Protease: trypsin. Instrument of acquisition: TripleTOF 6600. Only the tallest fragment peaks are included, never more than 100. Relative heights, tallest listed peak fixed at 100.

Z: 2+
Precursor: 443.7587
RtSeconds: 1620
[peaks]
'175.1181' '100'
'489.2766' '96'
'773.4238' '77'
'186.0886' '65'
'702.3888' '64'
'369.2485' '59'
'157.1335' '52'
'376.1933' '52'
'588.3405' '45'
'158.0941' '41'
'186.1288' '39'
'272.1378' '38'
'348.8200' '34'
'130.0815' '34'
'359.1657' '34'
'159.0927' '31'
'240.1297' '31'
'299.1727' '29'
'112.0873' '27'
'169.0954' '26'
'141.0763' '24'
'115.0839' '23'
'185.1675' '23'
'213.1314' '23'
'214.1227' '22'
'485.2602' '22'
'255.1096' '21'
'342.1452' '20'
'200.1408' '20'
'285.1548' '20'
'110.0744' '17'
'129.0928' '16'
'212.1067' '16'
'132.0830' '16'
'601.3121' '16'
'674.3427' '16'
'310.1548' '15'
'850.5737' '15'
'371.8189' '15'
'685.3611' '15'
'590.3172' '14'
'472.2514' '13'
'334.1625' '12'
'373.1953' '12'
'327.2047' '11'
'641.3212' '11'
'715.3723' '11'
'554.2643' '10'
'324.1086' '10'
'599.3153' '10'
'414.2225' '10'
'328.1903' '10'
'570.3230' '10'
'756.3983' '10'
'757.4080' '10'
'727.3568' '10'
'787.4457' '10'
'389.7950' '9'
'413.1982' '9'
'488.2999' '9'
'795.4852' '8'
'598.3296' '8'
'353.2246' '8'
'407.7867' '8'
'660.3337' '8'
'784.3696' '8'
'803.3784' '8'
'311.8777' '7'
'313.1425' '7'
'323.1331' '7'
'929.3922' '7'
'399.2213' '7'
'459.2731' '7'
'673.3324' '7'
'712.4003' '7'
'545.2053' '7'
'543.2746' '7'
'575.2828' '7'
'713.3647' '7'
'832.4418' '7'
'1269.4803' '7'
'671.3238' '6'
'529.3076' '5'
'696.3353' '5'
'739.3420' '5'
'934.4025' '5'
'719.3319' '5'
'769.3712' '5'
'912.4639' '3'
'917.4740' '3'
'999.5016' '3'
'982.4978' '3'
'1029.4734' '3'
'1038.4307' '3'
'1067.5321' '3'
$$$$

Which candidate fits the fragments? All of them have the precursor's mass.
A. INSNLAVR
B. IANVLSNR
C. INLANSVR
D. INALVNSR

Select B (IANVLSNR). The counts of b and y ions that match are 3 for A, 8 for B, 3 for C and 6 for D.

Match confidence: very high, 99%
Ions assigned:
175.1181,y1
489.2766,y4
773.4238,y7
702.3888,y6
157.1335,a2
376.1933,y3
588.3405,y5
158.0941,y1-NH3
272.1378,y2-NH3
359.1657,y3-NH3
299.1727,b3
112.0873,R-NH3 immonium
285.1548,int ANV
685.3611,y6-NH3
472.2514,y4-NH3
327.2047,int NVL
756.3983,y7-NH3
712.4003,b7